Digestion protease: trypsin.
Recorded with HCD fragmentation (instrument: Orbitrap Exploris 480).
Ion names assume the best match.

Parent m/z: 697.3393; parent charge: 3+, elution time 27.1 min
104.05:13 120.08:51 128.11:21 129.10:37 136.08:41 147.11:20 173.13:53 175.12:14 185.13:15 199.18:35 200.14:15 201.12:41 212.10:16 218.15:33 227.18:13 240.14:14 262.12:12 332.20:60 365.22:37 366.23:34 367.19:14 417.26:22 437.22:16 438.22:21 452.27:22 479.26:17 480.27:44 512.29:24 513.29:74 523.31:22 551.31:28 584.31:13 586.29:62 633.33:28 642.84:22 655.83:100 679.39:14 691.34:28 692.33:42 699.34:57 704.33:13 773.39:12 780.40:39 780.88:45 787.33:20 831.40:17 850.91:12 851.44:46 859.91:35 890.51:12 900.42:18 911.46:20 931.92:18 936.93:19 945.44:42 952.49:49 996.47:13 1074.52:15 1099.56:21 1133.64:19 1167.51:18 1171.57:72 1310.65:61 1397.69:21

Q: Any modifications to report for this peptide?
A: No.

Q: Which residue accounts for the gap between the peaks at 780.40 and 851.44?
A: Here the gap is 71.04, a match for alanine (A) with its residue mass of 71.04.

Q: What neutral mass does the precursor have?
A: 2088.996 Da, which is the difference m/z − 1.00728 multiplied by 3.

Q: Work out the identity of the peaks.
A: 655.83 y11++; 1310.65 y11; 699.34 y12++; 173.13 a2; 120.08 imm F; 952.49 y8; 851.44 y7; 780.88 y13++; 945.44 y17++; 136.08 imm Y; 201.12 b2; 780.40 y6; 859.91 y15++; 691.34 precursor-H2O+++; 633.33 y5; 417.26 y3; 1099.56 y9; 1397.69 y12; 936.93 y17-NH3++; 831.40 y14++; 212.10 internal-PN; 175.12 y1; 240.14 b3-H2O; 262.12 internal-NF; 850.91 y15-H2O++

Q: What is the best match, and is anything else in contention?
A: VTGNGTYSPNFTAFTDKNR
Assignment confidence: 99%
Competing matches: none in contention

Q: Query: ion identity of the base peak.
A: The ion at m/z 655.83 is y11++, corresponding to the last 11 residues (PNFTAFTDKNR), charge 2+.

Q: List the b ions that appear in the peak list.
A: b2.

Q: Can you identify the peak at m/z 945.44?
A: At m/z 945.44: y17++, corresponding to the last 17 residues (GNGTYSPNFTAFTDKNR), charge 2+.